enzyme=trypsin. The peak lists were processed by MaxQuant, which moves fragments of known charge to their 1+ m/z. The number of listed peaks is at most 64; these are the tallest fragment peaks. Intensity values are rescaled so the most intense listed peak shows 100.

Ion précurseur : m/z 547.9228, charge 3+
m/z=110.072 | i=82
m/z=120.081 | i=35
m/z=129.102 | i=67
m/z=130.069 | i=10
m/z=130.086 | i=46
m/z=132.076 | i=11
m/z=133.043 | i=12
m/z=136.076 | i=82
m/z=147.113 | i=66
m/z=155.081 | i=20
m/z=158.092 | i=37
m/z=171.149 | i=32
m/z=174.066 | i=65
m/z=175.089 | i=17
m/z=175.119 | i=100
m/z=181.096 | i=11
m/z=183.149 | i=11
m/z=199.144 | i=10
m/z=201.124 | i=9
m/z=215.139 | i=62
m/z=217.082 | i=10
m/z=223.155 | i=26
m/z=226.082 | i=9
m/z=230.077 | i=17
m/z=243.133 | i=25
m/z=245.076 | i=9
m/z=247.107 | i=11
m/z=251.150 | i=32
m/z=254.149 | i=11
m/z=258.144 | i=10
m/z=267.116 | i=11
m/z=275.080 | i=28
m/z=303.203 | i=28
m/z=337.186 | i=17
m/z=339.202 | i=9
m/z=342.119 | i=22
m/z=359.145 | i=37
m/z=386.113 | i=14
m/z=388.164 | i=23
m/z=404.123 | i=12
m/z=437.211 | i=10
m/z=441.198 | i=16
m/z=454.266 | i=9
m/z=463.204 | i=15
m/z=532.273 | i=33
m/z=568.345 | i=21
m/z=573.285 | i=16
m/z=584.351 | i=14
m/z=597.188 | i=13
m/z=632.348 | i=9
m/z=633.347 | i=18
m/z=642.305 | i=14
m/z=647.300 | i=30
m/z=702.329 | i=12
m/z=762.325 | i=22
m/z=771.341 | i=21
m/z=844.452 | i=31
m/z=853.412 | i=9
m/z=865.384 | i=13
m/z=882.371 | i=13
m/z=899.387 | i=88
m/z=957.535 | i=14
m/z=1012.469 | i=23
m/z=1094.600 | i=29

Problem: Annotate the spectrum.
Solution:
899.387: y9
110.072: immonium H
129.102: y1-H2O
147.113: y1
215.139: a2
130.086: y1-NH3
532.273: y6
647.300: y7
303.203: y3
243.133: b2
388.164: internal NC[+57.0215]L
1012.469: y10
762.325: y8
230.077: internal N[+0.9840]GG
386.113: internal ENC[+57.0215]-H2O
133.043: immonium C(cam)
404.123: internal ENC[+57.0215]

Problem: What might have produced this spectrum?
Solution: IENC[+57.0215]LIHDN[+0.9840]GGDGVK, probability 0.99

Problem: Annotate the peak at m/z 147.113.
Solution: m/z 147.113: y1, the last residue (K), charge 1+.

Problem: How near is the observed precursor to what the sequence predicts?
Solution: Theoretical m/z 547.9228; mass error +0.1 ppm.

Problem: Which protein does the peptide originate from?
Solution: Protein bark beetle isoform X1 (LOC118265475, A0A9R0EH76, Spodoptera frugiperda), residues 371 to 385; number of other genes with the same peptide: 2.

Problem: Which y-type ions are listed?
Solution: y1, y3, y6, y7, y8, y9 and y10.